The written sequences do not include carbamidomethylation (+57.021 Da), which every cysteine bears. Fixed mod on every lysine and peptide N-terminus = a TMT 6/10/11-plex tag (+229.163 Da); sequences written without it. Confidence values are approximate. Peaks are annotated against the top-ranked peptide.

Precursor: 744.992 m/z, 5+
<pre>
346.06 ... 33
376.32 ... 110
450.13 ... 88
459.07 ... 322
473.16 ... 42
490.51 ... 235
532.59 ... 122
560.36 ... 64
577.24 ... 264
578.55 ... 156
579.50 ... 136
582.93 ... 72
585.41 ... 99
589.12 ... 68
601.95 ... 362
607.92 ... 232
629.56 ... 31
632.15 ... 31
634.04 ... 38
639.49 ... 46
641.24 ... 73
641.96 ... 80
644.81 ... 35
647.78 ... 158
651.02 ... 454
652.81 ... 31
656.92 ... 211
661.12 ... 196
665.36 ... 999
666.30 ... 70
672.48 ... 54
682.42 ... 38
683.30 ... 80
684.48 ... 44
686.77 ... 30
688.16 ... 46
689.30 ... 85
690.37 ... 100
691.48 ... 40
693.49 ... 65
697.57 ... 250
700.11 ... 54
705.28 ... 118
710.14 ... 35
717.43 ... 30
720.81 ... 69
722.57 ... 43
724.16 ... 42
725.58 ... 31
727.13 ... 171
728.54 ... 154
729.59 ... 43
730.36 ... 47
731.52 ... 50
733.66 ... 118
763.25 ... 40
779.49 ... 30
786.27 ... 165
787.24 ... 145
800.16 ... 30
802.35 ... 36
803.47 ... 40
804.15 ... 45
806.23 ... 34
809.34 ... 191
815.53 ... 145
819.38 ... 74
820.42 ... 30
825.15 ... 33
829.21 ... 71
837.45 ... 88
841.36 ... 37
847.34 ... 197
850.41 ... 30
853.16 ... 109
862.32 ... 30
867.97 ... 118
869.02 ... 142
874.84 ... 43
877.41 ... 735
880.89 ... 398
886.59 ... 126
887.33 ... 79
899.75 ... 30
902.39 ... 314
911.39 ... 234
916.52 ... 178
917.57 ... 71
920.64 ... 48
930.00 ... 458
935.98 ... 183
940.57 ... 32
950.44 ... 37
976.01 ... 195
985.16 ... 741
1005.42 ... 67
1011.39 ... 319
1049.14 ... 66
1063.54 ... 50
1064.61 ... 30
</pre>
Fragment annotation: y1 at 376.32 | y6 2+ at 459.07 | y2 at 490.51 | y7 2+ at 532.59 | y3 at 577.24 | y4 at 690.37 | y4 13C at 691.48 | y5 at 819.38 | y5 13C at 820.42 | b5 at 841.36 | b12 2+ or y13-H2O 2+ at 867.97 | y13 2+ at 877.41 | b13 2+ at 911.39 | y6 at 916.52 | y6 13C at 917.57 | b21 3+ at 935.98 | b14-H2O 2+ at 976.01 | b14 2+ at 985.16 | b23 3+ at 1011.39 | y7 at 1063.54 | y7 13C at 1064.61
Top candidate: FN[Deamidated]VLHWHIVDDQSFPYQSITFPELSNK
Probability: 0.45
Next best: FNVLHWHIVDDQSFPYQSITFPELSNK with an M+1 precursor, probability 0.30; FNVLHWHIVDDQ[Deamidated]SFPYQSITFPELSNK, probability 0.20
Source protein: Beta-hexosaminidase subunit beta (HEXB, P07686); Protein positions: 231-257; Taxon: Homo sapiens; Precursor neutral mass: 3719.924 Da

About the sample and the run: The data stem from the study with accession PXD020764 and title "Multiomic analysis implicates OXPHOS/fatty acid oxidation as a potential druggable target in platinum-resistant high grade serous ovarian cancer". In terms of species, the sample is from Homo sapiens. Sample conditions: material: cells; health: high grade serous ovarian cancer; extract: acetyl-lysine peptide enrichment (acetylome); multiplexed conditions: cell line pairs (platinum-sensitive and resistant), carboplatin 8 h, 24 h or vehicle, plus bridge channel. Protease for the digest: trypsin. Measured on Orbitrap Fusion (CID). Fragments were measured at unit resolution, so match them within 0.5 m/z.